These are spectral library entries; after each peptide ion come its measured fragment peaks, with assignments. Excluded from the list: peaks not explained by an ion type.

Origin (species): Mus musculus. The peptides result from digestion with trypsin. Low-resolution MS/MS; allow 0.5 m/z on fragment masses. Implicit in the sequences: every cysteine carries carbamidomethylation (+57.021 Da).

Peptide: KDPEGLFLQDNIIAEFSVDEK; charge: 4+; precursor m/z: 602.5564
147.1 Th, 805 <y1>
171.2 Th, 443 <b3(2+)>
216.2 Th, 319 <a2>
244.1 Th, 656 <b2>
258.2 Th, 361 <y2-H2O>
276.3 Th, 898 <y2>
391.3 Th, 570 <y3>
470.0 Th, 452 <b4>
563.3 Th, 395 <b10-H2O(2+)>
640.4 Th, 1000 <b6>
724.2 Th, 704 <y6>
787.4 Th, 589 <b7>
853.3 Th, 507 <y7>
900.5 Th, 576 <b8>
924.4 Th, 819 <y8>
925.2 Th, 484 <y8+i>
1379.7 Th, 427 <y12>
Estimated probability: 0.99

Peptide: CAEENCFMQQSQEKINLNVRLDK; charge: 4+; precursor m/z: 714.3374
147.0 Th, 125 <y1>
204.1 Th, 1000 <a2>
232.1 Th, 416 <b2>
361.2 Th, 374 <b3>
375.2 Th, 116 <y3>
486.4 Th, 142 <y8(2+)>
587.2 Th, 164 <b5-NH3>
604.2 Th, 137 <b5>
735.7 Th, 107 <y12(2+)>
744.3 Th, 438 <y6>
745.4 Th, 187 <y6+i>
746.3 Th, 214 <b6-H2O>
764.3 Th, 343 <b6>
765.1 Th, 149 <b6+i>
779.0 Th, 416 <y13(2+)>
843.4 Th, 494 <y14(2+)>
857.4 Th, 146 <y7>
899.0 Th, 351 <y22(3+)>
907.5 Th, 328 <y15(2+)>
911.3 Th, 163 <b7>
971.5 Th, 366 <y8>
972.5 Th, 633 <y16(2+)>
1084.5 Th, 361 <y9>
1085.7 Th, 290 <y9+i>
1212.7 Th, 119 <y10>
1341.7 Th, 162 <y11>
Estimated probability: 0.99

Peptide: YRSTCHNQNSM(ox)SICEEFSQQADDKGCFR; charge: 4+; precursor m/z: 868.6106
175.1 Th, 517 <y1>
322.2 Th, 244 <y2>
389.1 Th, 462 <b3-H2O>
403.1 Th, 391 <b6(2+)>
460.2 Th, 621 <b7(2+)>
524.1 Th, 589 <b8(2+)>
539.1 Th, 986 <y4>
581.2 Th, 422 <b9(2+)>
667.3 Th, 409 <y5>
782.4 Th, 838 <y6>
783.2 Th, 281 <y6+i>
798.3 Th, 266 <b13(2+)>
805.4 Th, 275 <b6>
897.2 Th, 560 <y7>
938.9 Th, 615 <y15(2+)>
942.8 Th, 270 <b15(2+)>
968.5 Th, 1000 <y8>
969.4 Th, 768 <y8+i>
1096.5 Th, 803 <y9>
1097.5 Th, 415 <y9+i>
1224.6 Th, 260 <y10>
1248.4 Th, 294 <b10>
Estimated probability: 0.99

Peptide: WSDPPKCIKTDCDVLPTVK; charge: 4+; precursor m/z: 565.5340
147.2 Th, 385 <y1>
159.1 Th, 1000 <immonium W>
174.1 Th, 63 <y3(2+)>
222.7 Th, 115 <y4(2+)>
229.1 Th, 65 <y2-NH3>
246.2 Th, 432 <y2>
274.0 Th, 60 <b2>
347.2 Th, 122 <y3>
371.1 Th, 60 <b3-H2O>
389.1 Th, 127 <b3>
426.2 Th, 150 <y11(3+) or y4-H2O>
444.3 Th, 987 <y4>
445.3 Th, 277 <y4+i>
557.3 Th, 335 <y5>
558.3 Th, 110 <y5+i>
592.4 Th, 115 <y15(3+)>
624.5 Th, 634 <y16(3+)>
656.5 Th, 193 <y6>
691.9 Th, 103 <y18(3+)>
771.4 Th, 127 <y7>
772.5 Th, 59 <y7+i>
854.3 Th, 75 <b7-NH3>
887.5 Th, 146 <y15(2+)>
931.6 Th, 122 <y8>
932.4 Th, 55 <y8+i>
1147.6 Th, 87 <y10>
Estimated probability: 0.99